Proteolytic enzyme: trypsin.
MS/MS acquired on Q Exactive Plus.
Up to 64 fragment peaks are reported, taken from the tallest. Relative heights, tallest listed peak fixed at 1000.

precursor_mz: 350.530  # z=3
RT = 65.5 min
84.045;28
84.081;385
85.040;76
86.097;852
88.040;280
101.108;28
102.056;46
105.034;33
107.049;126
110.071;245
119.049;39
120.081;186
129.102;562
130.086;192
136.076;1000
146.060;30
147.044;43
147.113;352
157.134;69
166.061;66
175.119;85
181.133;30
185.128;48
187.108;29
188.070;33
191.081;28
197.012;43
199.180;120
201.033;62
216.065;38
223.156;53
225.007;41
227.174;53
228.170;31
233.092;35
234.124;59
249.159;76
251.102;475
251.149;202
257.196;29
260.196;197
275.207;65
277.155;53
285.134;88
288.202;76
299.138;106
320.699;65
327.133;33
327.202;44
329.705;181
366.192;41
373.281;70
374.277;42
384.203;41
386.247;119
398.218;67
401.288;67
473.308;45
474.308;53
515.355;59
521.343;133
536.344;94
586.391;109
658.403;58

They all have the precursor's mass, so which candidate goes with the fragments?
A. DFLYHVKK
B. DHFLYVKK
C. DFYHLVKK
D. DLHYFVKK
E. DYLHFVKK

E
Matched b and y ions per candidate: 3 for A, 3 for B, 3 for C, 4 for D and 7 for E.

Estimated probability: 99%
Explained peaks: {"imm. Y": 136.076, "imm. L/I": 86.097, "y1-H2O": 129.102, "a2": 251.102, "imm. K-NH3": 84.081, "y1": 147.113, "a1": 88.040, "imm. H": 110.071, "int LH": 251.149, "y1-NH3": 130.086, "imm. F": 120.081, "y5²⁺": 329.705, "y4": 521.343, "y6²⁺": 386.247, "int HF": 285.134, "int YL-CO": 249.159, "int LHF": 398.218, "y2": 275.207, "y5": 658.403, "int LH-CO": 223.156, "int YL": 277.155, "y3": 374.277, "int HFV": 384.203, "int VK": 228.170, "y2-H2O": 257.196, "imm. K": 101.108}